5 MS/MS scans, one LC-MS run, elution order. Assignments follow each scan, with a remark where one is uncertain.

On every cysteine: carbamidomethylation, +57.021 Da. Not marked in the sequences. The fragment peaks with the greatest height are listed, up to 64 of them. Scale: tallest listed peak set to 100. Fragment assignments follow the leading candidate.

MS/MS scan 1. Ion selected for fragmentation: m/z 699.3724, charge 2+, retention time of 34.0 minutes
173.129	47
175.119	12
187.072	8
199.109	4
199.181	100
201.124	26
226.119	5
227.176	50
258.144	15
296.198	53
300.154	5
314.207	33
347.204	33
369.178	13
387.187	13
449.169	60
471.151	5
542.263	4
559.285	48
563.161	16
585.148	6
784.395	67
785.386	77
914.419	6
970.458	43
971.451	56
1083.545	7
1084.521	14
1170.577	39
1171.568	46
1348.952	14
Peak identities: 199.181: a2; 784.395: y7; 296.198: b3-H2O; 227.176: b2; 559.285: y5; 173.129: internal IS-CO; 970.458: y9; 1170.577: y11; 314.207: b3; 347.204: y3; 201.124: internal IS; 258.144: internal SIG; 387.187: internal SIGE; 175.119: y1; 187.072: internal GE; 1083.545: y10; 300.154: internal IGE; 226.119: internal PQ; 542.263: y5-NH3
Likeliest peptide: LISIGEPQPDATR selected as M+1 (0.55) / LISIGEPQ(+0.98)PDATR (0.30)
A deamidated peptide is hard to tell from a heavier isotope of the unmodified one.

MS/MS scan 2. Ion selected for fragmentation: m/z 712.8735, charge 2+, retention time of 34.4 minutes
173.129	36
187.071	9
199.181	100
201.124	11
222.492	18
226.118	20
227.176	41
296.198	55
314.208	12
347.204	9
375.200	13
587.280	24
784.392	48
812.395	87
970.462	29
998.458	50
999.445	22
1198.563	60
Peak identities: 199.181: a2; 812.395: y7; 1198.563: y11; 296.198: b3-H2O; 998.458: y9; 227.176: b2; 173.129: internal IS-CO; 587.280: y5; 226.118: internal PQ; 375.200: y3; 314.208: b3; 201.124: internal IS; 187.071: internal GE
Likeliest peptide: LISIGEPQPDAT(+27.99)R (0.85)
Modifications: formylation on T12
Formula: C61H101N17O22
Monoisotopic mass: 1423.7307 Da
Residues whose order the peaks leave open: G5-E6, P7-Q8, P9-D10, A11-R13

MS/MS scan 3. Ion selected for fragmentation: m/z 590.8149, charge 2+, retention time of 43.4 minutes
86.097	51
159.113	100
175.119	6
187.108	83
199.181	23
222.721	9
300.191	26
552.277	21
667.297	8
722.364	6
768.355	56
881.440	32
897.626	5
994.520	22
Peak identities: 159.113: a2; 187.108: b2; 768.355: y6; 86.097: imm. L/I; 881.440: y7; 300.191: b3; 994.520: y8; 552.277: y4; 667.297: y5; 175.119: y1
Likeliest peptide: SVLLTDT(+27.99)TFR (0.45) / SVLLTDTT(+27.99)FR (0.45)
The fragments leave the site open.

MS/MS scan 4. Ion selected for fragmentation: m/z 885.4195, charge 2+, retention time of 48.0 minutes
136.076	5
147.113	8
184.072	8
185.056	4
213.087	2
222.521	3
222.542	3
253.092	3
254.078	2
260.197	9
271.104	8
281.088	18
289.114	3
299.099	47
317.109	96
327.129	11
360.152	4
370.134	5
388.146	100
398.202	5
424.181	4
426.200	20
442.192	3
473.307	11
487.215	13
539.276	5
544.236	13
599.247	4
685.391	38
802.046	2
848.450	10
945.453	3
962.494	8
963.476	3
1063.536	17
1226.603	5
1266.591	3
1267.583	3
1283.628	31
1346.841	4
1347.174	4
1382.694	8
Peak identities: 388.146: b4; 317.109: b3; 299.099: b3-H2O; 685.391: y6; 1283.628: y11; 426.200: internal PDNV; 1063.536: y9; 487.215: b5; 544.236: b6; 473.307: y4; 327.129: internal PDN; 848.450: y7; 260.197: y2; 962.494: y8; 1382.694: y12; 147.113: y1; 370.134: b4-H2O; 136.076: imm. Y; 1226.603: y10; 360.152: a4; 185.056: b2-H2O; 289.114: a3; 1266.591: y11-NH3; 213.087: internal PD
Likeliest peptide: (+27.99)-SSNAVGYTNYPDNVIK (0.85)
Modifications: formylation on the N-terminus
Formula: C77H116N20O28
Monoisotopic mass: 1768.8268 Da
Residues whose order the peaks leave open: S1-N3, P11-D12, N13-V14

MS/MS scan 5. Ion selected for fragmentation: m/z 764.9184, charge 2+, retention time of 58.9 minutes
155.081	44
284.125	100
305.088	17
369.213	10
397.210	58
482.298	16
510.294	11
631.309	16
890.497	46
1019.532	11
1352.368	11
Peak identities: 284.125: b3; 397.210: b4; 890.497: y8; 155.081: b2; 631.309: internal PVSFEA; 482.298: a5; 510.294: b5; 1019.532: y9; 369.213: a4
Likeliest peptide: PGELLEPVSFEAIK (0.90)
Modifications: none
Formula: C71H113N15O22
Monoisotopic mass: 1527.8185 Da
Residues whose order the peaks leave open: P1-G2, P7-K14

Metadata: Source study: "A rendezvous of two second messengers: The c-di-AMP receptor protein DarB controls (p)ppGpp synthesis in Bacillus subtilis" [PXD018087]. The biological source of the sample is Bacillus subtilis subsp. subtilis str. 168. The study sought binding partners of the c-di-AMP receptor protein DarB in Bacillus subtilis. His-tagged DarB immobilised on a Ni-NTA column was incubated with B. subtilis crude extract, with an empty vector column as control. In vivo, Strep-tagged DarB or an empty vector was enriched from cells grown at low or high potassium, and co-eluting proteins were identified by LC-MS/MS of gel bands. Experimental condition: strain: 168; material: affinity pull-down eluate; extract: SDS-PAGE gel band, in-gel trypsin digest. Protease: trypsin. Tandem mass spectra were obtained by HCD.